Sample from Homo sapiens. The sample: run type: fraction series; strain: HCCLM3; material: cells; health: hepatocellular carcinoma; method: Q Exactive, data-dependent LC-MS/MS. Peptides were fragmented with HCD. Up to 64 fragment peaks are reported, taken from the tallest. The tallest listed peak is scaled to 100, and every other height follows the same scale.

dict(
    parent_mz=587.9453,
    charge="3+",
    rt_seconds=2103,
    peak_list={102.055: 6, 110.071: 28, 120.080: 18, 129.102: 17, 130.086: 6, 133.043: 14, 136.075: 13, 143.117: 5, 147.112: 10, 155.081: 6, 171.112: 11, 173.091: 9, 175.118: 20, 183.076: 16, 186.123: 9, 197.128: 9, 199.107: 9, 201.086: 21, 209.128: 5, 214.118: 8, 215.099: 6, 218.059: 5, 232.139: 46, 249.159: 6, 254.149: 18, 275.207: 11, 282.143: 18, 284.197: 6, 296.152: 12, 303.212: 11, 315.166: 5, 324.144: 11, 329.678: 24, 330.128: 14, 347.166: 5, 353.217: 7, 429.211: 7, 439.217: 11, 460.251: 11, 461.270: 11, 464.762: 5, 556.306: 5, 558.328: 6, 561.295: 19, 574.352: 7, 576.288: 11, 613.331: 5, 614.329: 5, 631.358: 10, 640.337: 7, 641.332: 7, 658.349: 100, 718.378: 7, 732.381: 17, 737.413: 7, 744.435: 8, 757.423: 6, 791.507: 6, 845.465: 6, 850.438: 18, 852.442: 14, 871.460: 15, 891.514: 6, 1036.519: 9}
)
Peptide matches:
1) EALC(cam)GC(cam)TVNVPTLDGR, about even
2) EALC(cam)GC(cam)SINVPTLDGR, about even
The evidence is split between these peptides.
Measured neutral mass: 1760.814 Da
Annotation for the first candidate:
a1	102.055
imm C(cam)	133.043
a2	173.091
y1	175.118
b2-H2O	183.076
b2	201.086
y2	232.139
internal TVN	315.166
y6^2+	329.678
y3	347.166
y4	460.251
y5	561.295
y6-H2O	640.337
y6	658.349
y7	757.423
y8	871.460